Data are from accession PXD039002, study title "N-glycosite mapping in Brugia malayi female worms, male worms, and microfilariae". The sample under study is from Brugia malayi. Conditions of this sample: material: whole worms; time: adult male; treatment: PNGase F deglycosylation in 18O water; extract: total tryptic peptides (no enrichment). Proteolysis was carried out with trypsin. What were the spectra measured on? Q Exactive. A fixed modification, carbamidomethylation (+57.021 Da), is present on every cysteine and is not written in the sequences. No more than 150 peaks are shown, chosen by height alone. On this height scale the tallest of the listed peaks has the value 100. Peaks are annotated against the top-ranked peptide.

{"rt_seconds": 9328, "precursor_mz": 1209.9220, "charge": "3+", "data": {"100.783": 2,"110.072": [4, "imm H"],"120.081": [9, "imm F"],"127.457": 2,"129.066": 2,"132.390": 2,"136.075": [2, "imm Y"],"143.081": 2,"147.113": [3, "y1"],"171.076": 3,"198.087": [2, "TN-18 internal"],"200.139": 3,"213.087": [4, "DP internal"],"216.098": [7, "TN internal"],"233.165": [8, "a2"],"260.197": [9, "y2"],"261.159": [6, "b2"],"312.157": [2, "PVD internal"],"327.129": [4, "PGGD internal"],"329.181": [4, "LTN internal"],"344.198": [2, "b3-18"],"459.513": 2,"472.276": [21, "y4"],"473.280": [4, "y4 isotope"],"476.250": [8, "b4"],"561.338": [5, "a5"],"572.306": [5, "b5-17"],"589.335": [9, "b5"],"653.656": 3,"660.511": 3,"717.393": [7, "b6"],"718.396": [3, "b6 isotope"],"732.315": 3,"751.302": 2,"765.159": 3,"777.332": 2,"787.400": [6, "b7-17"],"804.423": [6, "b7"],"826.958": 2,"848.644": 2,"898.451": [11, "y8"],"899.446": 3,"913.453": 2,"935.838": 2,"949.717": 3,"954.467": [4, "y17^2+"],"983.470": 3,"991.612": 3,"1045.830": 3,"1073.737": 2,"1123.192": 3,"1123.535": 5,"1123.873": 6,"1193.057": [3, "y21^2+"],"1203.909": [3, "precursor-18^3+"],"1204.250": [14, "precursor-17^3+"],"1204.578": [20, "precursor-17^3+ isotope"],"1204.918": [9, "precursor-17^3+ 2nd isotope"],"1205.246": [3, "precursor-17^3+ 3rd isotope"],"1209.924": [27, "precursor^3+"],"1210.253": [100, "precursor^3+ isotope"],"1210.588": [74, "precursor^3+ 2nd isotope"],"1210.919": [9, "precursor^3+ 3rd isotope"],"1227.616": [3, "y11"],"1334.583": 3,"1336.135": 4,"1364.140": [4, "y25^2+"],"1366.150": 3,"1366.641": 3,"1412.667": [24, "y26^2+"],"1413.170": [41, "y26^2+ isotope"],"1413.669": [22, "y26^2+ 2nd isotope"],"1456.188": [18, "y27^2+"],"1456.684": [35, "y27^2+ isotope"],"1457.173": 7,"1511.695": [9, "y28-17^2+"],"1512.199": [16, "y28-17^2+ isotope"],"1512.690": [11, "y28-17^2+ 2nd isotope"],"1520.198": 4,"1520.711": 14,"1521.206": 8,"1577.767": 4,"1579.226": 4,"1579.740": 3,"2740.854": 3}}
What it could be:
#1 FLTNIQSPGGDLYEGQPAHFEVTVEPVDDPDLK [90%]
Mods: none
Elemental formula: C163H243N39O55
Mass error: +0.7 ppm
Matched intensity: 82%
Bond coverage: 13 of 32
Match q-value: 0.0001
Neutral mass: 3626.744 Da
Residues whose order the peaks leave open: F1-L2, T3-N4, G9-L12, Y13-Q16, P17-V22, T23-E25, P26-D29, P30-D31